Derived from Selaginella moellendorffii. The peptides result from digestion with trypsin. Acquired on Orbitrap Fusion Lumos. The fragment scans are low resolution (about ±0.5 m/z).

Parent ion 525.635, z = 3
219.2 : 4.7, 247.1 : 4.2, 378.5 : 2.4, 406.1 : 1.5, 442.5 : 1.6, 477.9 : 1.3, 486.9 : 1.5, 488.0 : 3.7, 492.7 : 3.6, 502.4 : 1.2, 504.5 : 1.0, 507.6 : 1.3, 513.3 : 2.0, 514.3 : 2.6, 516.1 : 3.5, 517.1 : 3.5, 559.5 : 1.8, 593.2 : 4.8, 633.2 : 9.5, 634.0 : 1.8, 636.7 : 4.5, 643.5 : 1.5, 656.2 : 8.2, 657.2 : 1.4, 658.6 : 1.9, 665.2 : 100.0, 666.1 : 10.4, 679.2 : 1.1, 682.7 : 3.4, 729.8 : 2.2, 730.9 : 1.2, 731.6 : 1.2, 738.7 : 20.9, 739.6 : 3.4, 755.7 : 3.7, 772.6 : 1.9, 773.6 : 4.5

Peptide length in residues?
Number of residues: 15.

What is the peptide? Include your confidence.
VFGSETAKPGSIIIR
Estimated confidence: almost certain

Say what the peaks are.
514.3,y4
755.7,y7
378.5,y7++
636.7,y12++
665.2,y13++
738.7,y14++
247.1,b2
488.0,b10++
219.2,a2
656.2,y13-H2O++ or y13-NH3++

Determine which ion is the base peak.
For m/z 665.2, the assignment is y13++: the last 13 residues (GSETAKPGSIIIR), charge 2+.

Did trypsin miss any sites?
There are none.

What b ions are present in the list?
b2 and b10.

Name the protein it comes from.
Large ribosomal subunit protein bL27c (SELMODRAFT_236022, D8T495), residues 68 to 82; number of other genes with the same peptide: 1.